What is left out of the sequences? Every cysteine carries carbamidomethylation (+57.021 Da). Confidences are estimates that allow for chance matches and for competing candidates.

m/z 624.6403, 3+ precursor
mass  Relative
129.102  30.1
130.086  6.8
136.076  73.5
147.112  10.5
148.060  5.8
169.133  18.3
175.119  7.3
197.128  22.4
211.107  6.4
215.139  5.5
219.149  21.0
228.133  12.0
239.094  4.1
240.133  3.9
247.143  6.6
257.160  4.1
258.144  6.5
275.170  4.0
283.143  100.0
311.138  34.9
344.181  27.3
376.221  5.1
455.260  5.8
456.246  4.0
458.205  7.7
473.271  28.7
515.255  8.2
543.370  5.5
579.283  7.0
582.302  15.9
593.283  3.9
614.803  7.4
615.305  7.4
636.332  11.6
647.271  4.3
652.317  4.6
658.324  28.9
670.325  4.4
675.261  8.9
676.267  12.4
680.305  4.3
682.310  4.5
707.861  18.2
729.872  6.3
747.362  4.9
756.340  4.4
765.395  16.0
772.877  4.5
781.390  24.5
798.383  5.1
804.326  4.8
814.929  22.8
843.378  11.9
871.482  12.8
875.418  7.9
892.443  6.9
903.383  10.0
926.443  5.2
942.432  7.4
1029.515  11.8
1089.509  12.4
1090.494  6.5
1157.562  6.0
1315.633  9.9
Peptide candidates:
1) FYFVSAGAHQQYPTQK - 99%
PTMs: none
Calculated mass: 1870.9002 Da
Precursor error: -0.6 ppm
Matched intensity: 65%
Bonds covered: 12 of 15
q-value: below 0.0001
Protein match: 4-deoxy-L-threo-5-hexosulose-uronate ketol-isomerase (kduI, A0ABM5LXV4)
Location: 123-138
Organism: Bacillus atrophaeus
Residues the ladder does not order: F1-Y2, G7-A8
Peak annotations: a2 (283.143), imm(Y) (136.076), b2 (311.138), y1-H2O (129.102), y12++ (658.324), y4 (473.271), y14++ (781.390), int FV-CO (219.149), y13++ (707.861), y4-H2O++ (228.133), y8 (1029.515), y5 (636.332), y1 (147.112), y12 (1315.633), y8++ (515.255), y7-NH3 (875.418), b3 (458.205), y11++ isotope (615.305), y11++ (614.803), y10++ (579.283), y7 (892.443), y1-NH3 (130.086), int FV (247.143), b10-H2O (1090.494), y2-NH3 (258.144), y10 (1157.562), y4-H2O (455.260), y3 (376.221), y6-NH3 (747.362), y14-NH3++ (772.877), y2-H2O (257.160), y2 (275.170), y4-NH3 (456.246)

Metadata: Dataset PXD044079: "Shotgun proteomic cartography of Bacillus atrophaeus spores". The analysed material came from Bacillus atrophaeus ATCC 9372. Experimental condition: strain: ATCC 9372; material: spores; extract: SDS-PAGE single band, trypsin digest. For digestion, trypsin was used. Acquisition instrument: Q Exactive HF.